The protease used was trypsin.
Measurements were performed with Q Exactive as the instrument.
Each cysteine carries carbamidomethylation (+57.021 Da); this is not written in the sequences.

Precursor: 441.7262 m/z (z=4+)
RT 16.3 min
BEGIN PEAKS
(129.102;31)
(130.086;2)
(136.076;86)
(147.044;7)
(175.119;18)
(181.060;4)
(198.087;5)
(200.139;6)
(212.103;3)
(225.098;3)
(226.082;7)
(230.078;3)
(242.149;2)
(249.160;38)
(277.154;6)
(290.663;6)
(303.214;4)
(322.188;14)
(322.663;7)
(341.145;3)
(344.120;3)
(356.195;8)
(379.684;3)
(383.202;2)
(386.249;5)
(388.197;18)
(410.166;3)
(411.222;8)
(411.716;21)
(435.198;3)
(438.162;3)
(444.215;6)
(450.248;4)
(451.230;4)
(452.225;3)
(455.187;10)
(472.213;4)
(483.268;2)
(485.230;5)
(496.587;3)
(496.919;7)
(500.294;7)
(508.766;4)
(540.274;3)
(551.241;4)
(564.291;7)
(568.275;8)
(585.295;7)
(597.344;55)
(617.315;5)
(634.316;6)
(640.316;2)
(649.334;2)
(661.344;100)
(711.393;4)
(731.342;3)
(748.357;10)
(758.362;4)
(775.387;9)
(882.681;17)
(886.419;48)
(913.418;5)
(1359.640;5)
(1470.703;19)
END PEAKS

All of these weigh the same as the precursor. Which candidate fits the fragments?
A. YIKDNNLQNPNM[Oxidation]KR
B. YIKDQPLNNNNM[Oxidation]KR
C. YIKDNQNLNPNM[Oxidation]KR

Answer: A
Matching b and y ions: 15 for A, 8 for B and 12 for C.

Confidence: near certain
Fragment matches:
y5 661.344
Imm-Y 136.076
y5-64 597.344
y7-17 886.419
a2 249.160
y12-17 1470.703
y6^2+ 388.197
y1 175.119
b6 748.357
y6 775.387
y6-64^2+ 356.195
y5-17^2+ 322.663
y4 564.291
y4-64 500.294
b2 277.154
b5 634.316
y11 1359.640
y3-64 386.249
y3 450.248
y2 303.214
internal-KDNN 472.213
y6-17 758.362
y8^2+ 508.766
y7^2+ 452.225
y12^3+ 496.587
internal-DNN 344.120
y6-17^2+ 379.684
b12^2+ 731.342
internal-DN 230.078
internal-NP 212.103
internal-LQ 242.149